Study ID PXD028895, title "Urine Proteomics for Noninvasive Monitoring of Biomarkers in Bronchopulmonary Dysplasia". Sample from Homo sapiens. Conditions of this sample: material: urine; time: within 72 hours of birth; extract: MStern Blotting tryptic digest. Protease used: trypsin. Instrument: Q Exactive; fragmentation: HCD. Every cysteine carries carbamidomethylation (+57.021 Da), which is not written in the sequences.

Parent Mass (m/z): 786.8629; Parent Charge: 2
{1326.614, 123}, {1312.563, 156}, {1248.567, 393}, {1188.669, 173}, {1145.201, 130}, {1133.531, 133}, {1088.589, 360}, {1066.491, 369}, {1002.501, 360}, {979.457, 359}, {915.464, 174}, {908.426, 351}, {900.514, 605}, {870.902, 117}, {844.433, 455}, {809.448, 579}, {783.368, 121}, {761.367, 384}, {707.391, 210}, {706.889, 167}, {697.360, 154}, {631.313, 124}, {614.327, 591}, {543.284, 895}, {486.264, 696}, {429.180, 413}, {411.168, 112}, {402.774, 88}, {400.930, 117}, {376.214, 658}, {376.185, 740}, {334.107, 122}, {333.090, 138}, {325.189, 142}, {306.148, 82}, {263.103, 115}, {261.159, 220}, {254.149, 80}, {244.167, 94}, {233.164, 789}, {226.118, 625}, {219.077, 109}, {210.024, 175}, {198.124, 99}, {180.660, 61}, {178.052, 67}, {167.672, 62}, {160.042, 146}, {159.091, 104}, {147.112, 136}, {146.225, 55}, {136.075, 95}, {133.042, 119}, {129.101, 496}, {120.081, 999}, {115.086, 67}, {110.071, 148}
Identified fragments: y1+ = 147.112; y5+ = 486.264; y6+ = 543.284; y7+ = 614.327; y8+ = 761.367; y9+ = 908.426; y10+ = 979.457; y11+ = 1066.491; y13+ = 1312.563; b2+ = 261.159; b3+ = 376.185; y1-H2O+ = 129.101; y8-CH4SO+ = 697.360; y9-CH4SO+ = 844.433; y10-CH4SO+ = 915.464; y11-CH4SO+ = 1002.501; y12-CH4SO+ = 1133.531; y13-CH4SO+ = 1248.567; a2+ = 233.164; internal MS = 219.077; internal AGP = 226.118; internal FD = 263.103; internal DMS = 334.107; imm(F) = 120.081
Proposed peptides:
1) LFDMSAFM(+15.99)AGPGNAK (0.99)
Monoisotopic mass: 1571.7112 Da; Precursor error: +0.0 ppm; Intensity explained: 63%; Residues whose order the peaks leave open: L1-F2, P11-A14